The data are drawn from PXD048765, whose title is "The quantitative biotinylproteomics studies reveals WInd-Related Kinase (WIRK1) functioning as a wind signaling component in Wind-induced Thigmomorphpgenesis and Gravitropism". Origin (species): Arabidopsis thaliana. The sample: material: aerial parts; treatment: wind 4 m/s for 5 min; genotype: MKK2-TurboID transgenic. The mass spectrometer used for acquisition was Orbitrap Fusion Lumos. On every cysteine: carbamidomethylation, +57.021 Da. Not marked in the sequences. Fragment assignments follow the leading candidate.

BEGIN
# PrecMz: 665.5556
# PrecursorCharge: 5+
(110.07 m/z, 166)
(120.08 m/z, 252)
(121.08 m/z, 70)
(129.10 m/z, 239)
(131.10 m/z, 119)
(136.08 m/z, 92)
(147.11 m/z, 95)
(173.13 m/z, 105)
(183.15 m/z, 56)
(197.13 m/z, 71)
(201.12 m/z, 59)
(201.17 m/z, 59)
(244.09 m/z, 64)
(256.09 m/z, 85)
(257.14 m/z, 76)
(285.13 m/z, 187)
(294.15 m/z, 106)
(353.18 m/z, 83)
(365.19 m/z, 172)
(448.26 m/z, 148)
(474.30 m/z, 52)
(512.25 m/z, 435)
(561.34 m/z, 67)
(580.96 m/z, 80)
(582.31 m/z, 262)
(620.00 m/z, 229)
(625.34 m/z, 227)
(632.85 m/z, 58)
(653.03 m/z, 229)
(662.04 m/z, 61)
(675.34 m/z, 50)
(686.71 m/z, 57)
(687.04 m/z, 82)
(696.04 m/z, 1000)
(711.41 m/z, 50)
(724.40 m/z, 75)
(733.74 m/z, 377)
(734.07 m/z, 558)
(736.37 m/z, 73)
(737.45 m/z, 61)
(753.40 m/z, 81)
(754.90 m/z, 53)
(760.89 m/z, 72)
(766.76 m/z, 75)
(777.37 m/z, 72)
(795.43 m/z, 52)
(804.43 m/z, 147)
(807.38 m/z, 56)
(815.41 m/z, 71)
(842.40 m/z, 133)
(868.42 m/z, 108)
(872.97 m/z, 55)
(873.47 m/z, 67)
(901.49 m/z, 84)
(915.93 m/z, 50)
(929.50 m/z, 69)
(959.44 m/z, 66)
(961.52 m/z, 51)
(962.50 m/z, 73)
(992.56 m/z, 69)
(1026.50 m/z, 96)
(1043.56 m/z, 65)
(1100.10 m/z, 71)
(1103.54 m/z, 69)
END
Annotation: 110.07 -> H immonium; 120.08 -> F immonium; 129.10 -> y1-18; 147.11 -> y1; 197.13 -> internal PV; 244.09 -> internal DQ; 257.14 -> a2; 285.13 -> b2; 294.15 -> y2; 365.19 -> y3; 448.26 -> y4-64; 474.30 -> b8^2; 512.25 -> y4; 561.34 -> y5-64; 582.31 -> b17^3; 620.00 -> b18^3; 625.34 -> y5; 653.03 -> b19^3; 675.34 -> y12-18^2; 696.04 -> b20^3; 733.74 -> b21^3; 734.07 -> b21^3+i; 736.37 -> y6-17; 737.45 -> b6; 753.40 -> y6; 754.90 -> b15^2; 766.76 -> b22^3; 795.43 -> b16-18^2; 804.43 -> b16^2; 868.42 -> y7; 872.97 -> b17^2; 873.47 -> b17^2+i; 929.50 -> b18^2; 962.50 -> y9-64; 1026.50 -> y9; 1043.56 -> b20^2; 1100.10 -> b21^2
Proposed peptide: HFKPVKPLGSGDTGSVHLVELVGTDQLFAM[+15.9949]K [confident]
Modified residues: oxidation on M30
Explained intensity: 76%
Bonds covered: 18 of 30
Source protein: Phototropin-1 (PHOT1, O48963)
Species: Arabidopsis thaliana
Observed mass: 3322.742 Da